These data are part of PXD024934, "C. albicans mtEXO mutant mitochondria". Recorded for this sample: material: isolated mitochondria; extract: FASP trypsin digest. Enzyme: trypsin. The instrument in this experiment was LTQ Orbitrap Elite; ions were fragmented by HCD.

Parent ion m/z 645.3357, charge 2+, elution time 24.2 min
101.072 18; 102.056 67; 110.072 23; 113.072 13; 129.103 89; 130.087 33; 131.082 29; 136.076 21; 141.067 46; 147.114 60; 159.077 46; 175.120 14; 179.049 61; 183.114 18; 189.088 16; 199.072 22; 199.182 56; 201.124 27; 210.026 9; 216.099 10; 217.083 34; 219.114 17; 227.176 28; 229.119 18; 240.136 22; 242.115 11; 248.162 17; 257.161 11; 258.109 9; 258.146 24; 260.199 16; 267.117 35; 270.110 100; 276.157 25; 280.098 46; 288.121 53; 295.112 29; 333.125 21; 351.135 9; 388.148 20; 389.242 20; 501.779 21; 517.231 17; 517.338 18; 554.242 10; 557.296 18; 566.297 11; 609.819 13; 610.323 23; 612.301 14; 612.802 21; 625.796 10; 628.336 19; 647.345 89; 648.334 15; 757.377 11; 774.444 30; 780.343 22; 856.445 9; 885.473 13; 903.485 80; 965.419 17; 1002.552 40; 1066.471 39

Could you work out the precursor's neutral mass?
The neutral mass is 1288.657 Da, from (m/z − 1.00728) × 2.

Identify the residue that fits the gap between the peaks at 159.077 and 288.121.
Gap: 129.044 | Match: glutamate (E) | Residue mass: 129.043

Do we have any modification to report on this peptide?
No modifications to list.

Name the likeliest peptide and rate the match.
ASEVEEQKLEK
P(correct): 99%

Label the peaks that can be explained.
101.07 (imm. Q), 102.06 (imm. E), 129.10 (y1-18), 130.09 (y1-17), 131.08 (a2), 141.07 (b2-18), 147.11 (y1), 159.08 (b2), 258.15 (y2-18), 270.11 (b3-18), 276.16 (y2), 288.12 (b3), 389.24 (y3), 501.78 (y8^2+), 517.34 (y4), 557.30 (y9-18^2+), 566.30 (y9^2+), 609.82 (y10^2+), 774.44 (y6), 885.47 (y7-18), 903.49 (y7), 1002.55 (y8)

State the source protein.
Slk19p (KER1, Q5ADT0), residues 195 to 205.